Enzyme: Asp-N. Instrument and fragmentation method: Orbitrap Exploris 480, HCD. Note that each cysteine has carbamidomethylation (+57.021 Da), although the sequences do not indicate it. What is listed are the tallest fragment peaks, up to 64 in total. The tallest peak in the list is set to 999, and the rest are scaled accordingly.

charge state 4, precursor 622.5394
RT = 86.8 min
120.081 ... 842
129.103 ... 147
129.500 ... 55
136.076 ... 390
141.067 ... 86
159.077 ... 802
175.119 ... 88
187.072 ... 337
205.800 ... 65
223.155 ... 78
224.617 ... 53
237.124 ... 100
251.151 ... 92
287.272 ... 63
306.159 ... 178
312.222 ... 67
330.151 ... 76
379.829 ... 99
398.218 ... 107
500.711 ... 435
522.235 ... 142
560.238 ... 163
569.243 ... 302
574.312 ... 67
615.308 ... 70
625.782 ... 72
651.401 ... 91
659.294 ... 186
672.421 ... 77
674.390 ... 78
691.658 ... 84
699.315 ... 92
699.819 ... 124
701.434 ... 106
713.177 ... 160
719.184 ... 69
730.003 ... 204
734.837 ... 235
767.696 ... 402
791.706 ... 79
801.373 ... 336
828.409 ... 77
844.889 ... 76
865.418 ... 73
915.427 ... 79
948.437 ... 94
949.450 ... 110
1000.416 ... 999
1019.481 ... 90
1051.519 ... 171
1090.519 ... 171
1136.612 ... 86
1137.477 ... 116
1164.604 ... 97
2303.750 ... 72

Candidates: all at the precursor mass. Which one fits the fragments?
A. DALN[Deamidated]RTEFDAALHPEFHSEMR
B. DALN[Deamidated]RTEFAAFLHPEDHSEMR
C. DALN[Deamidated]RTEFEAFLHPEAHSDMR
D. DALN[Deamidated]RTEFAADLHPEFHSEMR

Option B: DALN[Deamidated]RTEFAAFLHPEDHSEMR.

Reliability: 95%
Interpreted peaks: imm. F at 120.08; a2 at 159.08; y1 at 175.12; b2 at 187.07; int(LH-CO) at 223.16; int(LH) at 251.15; y2 at 306.16; y5 2+ at 330.15; y9 3+ at 379.83; int(FLH) at 398.22; y8 2+ at 500.71; y4 at 522.24; y9-H2O 2+ at 560.24; y9 2+ at 569.24; y10 2+ at 625.78; y5 at 659.29; y17 3+ at 691.66; y11 2+ at 699.32; y11 2+ isotope at 699.82; y18 3+ at 730.00; y12 2+ at 734.84; y19 3+ at 767.70; b7 at 801.37; b8 at 948.44; y8 at 1000.42; b9 at 1019.48; b10 at 1090.52; y9 at 1137.48